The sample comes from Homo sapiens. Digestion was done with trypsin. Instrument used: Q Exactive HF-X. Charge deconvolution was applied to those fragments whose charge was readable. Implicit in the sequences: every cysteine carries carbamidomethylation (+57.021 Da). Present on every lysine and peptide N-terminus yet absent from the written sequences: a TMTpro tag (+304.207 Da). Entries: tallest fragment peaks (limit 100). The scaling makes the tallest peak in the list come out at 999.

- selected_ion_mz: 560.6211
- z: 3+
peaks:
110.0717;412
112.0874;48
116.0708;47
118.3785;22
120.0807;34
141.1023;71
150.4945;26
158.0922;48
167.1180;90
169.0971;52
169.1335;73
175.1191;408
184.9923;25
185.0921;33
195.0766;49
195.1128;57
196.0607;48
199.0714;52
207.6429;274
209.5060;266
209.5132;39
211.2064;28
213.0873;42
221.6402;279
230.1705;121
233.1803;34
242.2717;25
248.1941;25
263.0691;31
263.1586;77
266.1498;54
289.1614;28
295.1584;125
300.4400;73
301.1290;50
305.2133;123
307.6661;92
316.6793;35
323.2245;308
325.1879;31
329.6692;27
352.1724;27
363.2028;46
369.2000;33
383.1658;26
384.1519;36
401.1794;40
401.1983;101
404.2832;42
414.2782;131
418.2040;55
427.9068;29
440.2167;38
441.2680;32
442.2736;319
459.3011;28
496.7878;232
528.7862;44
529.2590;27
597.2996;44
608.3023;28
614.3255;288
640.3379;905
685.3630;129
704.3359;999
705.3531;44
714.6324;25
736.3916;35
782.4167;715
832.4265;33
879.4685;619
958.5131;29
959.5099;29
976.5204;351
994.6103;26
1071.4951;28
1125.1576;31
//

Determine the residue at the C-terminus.
R (arginine).

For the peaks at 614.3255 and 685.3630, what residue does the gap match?
It works out to 71.0375, which fits alanine (A) (residue mass 71.0371).

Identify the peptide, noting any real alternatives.
HM[+15.9949]DPPPAPVQDR
Confidence: 99%
Alternatives: -

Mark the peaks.
175.1191 (y(1)), 418.2040 (y(3)), 614.3255 (y(5)), 307.6661 (y(5)(2+)), 685.3630 (y(6)), 782.4167 (y(7)), 879.4685 (y(8)), 976.5204 (y(9)), 442.2736 (b(1)), 221.6402 (b(1)(2+)), 295.1584 (b(2)(2+)), 704.3359 (b(3)), 401.1983 (b(4)(2+)), 158.0922 (y(1)-NH3), 401.1794 (y(3)-NH3), 597.2996 (y(5)-NH3), 958.5131 (y(9)-H2O), 640.3379 (b(3)-CH4SO), 414.2782 (a(1)), 141.1023 (int(PA-CO)), 167.1180 (int(PP-CO)), 169.0971 (int(PA)), 185.0921 (int(DP-CO)), 195.1128 (int(PP)), 213.0873 (int(DP)), 263.0691 (int(M[+15.9949]D)), 266.1498 (int(PPA)), 325.1879 (int(PVQ)), 363.2028 (int(PPPA)), 440.2167 (int(PVQD)), 608.3023 (int(PAPVQD)), 110.0717 (immonium H), 112.0874 (immonium R-NH3), 305.2133 (tag ion), 959.5099 (y(9)-H2O iso1)

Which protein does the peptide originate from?
Microtubule-associated protein 1B (MAP1B, P46821), residues 2197 to 2208.

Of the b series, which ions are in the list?
b1, b2, b3 and b4.

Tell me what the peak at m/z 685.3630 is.
At m/z 685.3630 the ion is y(6), which denotes the last 6 residues (APVQDR), charge 1+.

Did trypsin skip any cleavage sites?
No missed cleavages.